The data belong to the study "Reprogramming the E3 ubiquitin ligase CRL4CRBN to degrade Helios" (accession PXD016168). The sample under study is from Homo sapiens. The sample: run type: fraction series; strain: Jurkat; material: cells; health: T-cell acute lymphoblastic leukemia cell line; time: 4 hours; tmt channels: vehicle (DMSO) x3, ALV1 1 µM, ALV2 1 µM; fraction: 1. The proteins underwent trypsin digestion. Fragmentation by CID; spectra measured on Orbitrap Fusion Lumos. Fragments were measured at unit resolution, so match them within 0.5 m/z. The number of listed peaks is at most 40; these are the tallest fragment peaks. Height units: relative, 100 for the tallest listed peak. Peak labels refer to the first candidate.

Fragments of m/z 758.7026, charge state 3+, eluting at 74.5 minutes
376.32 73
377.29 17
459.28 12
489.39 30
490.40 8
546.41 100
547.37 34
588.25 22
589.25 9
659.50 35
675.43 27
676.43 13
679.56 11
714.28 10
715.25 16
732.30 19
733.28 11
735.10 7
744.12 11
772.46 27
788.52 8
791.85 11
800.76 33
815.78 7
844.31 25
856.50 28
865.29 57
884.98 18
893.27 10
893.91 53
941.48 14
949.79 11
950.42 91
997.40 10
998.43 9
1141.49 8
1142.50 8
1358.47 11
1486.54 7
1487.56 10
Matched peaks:
mz,ion
546.41,y3+
950.42,b18++
376.32,y1+
865.29,b16++
659.50,y10++
547.37,y3+ isotope
800.76,b15++
489.39,y2+
675.43,y4+
844.31,y14++
588.25,b5+
732.30,b7+
377.29,y1+ isotope
715.25,b7-NH3+
676.43,y4+ isotope
459.28,b4+ or y6++
744.12,b14++
733.28,b7+ isotope
679.56,b13++
714.28,b7-H2O+
893.27,b17++
589.25,b5+ isotope
490.40,y2+ isotope
788.52,y5+
735.10,b14-H2O++
1486.54,b14+
815.78,y13++
Peptide: NENTEGSPQEDGVELEGLK[TMT6plex]
Chance of being right: 0.99
PTMs: a TMT 6/10/11-plex tag on K19
Chemical formula: C91[13C]4H153N24[15N]O39
Monoisotopic mass: 2273.0862 Da
Mass error: -0.1 ppm
Share of listed intensity explained: 76%
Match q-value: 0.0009
Protein match: DNA topoisomerase 2-alpha (TOP2A, P11388)
Taxon: Homo sapiens
Observed mass: 2273.086 Da
Order not fixed by the main ion series: N1-E5, P8-Q9, E10-V13